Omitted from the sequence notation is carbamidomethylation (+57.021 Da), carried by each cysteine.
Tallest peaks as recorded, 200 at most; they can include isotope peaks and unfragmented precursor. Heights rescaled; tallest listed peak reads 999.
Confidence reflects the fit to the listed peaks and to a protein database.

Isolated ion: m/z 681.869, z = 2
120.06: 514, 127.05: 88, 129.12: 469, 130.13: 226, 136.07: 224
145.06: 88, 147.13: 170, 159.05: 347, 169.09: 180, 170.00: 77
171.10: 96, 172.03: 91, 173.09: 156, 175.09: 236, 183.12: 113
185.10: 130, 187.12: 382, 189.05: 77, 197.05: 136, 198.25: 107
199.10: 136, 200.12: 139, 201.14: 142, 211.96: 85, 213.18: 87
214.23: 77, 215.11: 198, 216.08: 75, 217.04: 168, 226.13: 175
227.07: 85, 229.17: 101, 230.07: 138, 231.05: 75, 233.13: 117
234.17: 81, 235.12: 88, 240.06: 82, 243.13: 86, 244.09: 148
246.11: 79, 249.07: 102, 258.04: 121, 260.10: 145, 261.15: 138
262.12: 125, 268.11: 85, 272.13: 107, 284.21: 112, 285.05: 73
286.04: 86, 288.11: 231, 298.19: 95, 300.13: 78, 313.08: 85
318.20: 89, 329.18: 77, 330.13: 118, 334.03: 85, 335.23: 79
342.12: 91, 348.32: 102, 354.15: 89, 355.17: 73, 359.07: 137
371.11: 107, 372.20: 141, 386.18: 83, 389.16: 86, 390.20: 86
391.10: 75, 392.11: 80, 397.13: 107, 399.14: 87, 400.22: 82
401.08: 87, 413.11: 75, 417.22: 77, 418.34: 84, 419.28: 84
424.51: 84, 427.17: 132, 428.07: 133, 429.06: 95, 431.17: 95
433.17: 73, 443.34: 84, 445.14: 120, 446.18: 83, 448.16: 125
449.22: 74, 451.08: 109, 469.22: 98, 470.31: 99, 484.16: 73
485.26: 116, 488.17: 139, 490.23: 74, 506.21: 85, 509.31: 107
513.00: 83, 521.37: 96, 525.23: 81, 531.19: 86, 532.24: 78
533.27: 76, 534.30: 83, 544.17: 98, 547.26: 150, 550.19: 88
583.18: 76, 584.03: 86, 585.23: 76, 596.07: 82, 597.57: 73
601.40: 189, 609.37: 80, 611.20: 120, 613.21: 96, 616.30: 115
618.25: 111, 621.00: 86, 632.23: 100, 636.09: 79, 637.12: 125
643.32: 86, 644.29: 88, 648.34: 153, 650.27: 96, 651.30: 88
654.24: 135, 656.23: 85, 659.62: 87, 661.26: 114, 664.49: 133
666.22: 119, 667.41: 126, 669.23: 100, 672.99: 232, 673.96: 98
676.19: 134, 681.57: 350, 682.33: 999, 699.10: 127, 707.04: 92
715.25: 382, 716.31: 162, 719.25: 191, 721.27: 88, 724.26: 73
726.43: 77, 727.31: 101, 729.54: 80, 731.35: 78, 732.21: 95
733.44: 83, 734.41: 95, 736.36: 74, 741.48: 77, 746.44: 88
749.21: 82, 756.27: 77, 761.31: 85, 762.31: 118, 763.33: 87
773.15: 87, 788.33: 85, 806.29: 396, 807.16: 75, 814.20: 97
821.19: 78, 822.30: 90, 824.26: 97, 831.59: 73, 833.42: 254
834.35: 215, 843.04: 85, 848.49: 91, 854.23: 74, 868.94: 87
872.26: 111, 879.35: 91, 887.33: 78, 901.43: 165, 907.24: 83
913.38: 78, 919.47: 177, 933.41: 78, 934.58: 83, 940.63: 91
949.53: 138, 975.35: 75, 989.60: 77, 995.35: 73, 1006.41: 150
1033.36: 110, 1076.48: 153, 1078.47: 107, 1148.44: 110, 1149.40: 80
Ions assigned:
  129.12 y1-H2O
  147.13 y1
  187.12 a2
  197.05 b2-H2O
  215.11 b2
  330.13 b3
  389.16 y3
  413.11 b4-H2O
  431.17 b4
  488.17 y4
  601.40 y5
  672.99 precursor-H2O 2+
  762.31 b7
  833.42 y7
Candidate: LTDTVTMLVQNK (confidence 99%)
Elemental formula: C58H103N15O20S; Monoisotopic mass: 1361.7225 Da; Backbone bonds with an ion: 8 of 11; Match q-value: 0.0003; Protein: Discs large 5, isoform A (Dlg5, Q9VKG8); Protein positions: 1567-1578; Organism: Drosophila melanogaster; Stretches of unproven order: L1-T2, T6-M7, Q10-N11

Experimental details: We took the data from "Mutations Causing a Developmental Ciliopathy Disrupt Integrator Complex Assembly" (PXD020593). Species in the dataset: Drosophila melanogaster and Homo sapiens. The sample: strain: S2. Digestion of the proteins employed trypsin. Acquisition instrument: Orbitrap Fusion. Expect fragment mass errors of up to 0.5 m/z.